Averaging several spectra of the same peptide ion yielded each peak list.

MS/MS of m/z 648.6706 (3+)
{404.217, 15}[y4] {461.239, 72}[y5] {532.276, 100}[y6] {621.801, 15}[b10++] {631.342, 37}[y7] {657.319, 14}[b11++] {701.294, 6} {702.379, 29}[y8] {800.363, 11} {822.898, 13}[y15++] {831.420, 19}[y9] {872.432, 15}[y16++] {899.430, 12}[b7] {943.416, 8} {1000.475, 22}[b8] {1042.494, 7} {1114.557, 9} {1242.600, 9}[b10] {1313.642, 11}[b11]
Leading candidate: SLVWEHFTIEAVAGGATR
Assignment confidence: very high, 99%
Modified residues: none | Elemental formula: C88H134N24O26 | Matched intensity: 90% | Order not shown by the fragments: S1-L2, W4-F7, G15-R18

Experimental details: Source species: Zea mays. Fragmentation by CID.